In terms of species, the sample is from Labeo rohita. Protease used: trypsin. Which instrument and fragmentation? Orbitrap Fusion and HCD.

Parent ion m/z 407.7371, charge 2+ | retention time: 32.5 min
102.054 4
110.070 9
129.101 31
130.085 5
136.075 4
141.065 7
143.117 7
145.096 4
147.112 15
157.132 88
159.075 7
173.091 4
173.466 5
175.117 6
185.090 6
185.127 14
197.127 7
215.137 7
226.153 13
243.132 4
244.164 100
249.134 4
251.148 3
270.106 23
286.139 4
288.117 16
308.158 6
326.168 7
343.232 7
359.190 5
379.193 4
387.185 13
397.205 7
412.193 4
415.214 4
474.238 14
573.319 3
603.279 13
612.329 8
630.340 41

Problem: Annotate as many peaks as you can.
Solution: 147.112 y1+ +K; 244.164 y2+ +P; 343.232 y3+ +V; 573.319 y5+ +TE; 630.340 y6+ +G; 185.127 b2+ +AL; 129.101 y1-H2O+; 130.085 y1-NH3+; 226.153 y2-H2O+; 612.329 y6-H2O+; 157.132 a2+; 141.065 GT-H2O internal; 159.075 GT internal; 197.127 VP internal; 270.106 GTE-H2O internal; 288.117 GTE internal; 308.158 EVP-H2O internal; 326.168 EVP internal; 387.185 GTEV internal; 102.054 imm E

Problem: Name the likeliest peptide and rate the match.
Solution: ALGTEVPK, probability 99%

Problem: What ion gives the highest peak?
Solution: The identity of the m/z 244.164 peak is y2+: the last 2 residues (PK), charge 1+.

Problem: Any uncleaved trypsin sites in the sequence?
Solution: No site was missed.

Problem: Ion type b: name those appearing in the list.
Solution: b2.